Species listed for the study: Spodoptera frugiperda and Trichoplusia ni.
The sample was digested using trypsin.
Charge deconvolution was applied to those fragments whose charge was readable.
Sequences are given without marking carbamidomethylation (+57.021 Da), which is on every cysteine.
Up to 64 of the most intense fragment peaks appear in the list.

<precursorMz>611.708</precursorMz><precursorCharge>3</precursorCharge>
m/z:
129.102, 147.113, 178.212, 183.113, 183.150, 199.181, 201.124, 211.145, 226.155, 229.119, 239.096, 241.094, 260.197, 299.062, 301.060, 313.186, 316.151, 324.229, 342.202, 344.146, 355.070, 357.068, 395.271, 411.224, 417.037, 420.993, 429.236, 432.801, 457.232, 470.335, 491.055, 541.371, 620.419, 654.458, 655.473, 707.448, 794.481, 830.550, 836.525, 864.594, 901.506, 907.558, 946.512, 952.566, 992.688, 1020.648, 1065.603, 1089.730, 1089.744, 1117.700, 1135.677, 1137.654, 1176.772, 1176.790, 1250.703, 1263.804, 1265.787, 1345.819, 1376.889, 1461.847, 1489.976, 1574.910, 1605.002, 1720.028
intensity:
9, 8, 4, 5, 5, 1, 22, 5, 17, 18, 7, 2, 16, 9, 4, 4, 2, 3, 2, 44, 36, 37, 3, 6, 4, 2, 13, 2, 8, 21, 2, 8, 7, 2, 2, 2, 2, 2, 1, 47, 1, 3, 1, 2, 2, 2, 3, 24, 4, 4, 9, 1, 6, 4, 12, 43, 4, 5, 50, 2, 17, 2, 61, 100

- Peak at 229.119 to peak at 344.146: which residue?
  Between the peaks lies a gap of 115.027, matching aspartate (D), for which the residue mass is 115.027.

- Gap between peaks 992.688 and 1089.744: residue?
  The gap amounts to 97.056; the matching residue is proline (P) at residue mass 97.053.

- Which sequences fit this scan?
  1. IDDIISSPKPIIAPILK (confident, 99%)

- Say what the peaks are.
  y16 = 1720.03, y15 = 1605.00, y13 = 1376.89, y8 = 864.59, b3 = 344.15, y12 = 1263.80, a2 = 201.12, y4 = 470.34, b2 = 229.12, y14 = 1489.98, internal PK = 226.16, y2 = 260.20, a4 = 429.24, y1-H2O = 129.10, y5 = 541.37, y1 = 147.11, b4 = 457.23, y11 = 1176.77, internal PI = 211.15, internal PI-CO = 183.15, y10 = 1089.74, internal SPK = 313.19, internal PII = 324.23, y6 = 654.46, internal DII = 342.20, y9 = 992.69, y8++ = 432.80, a3 = 316.15

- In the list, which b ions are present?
  b2, b3 and b4.

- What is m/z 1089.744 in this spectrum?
  The peak at m/z 1089.744 comes from y10, that is, the last 10 residues (PKPIIAPILK), charge 1+.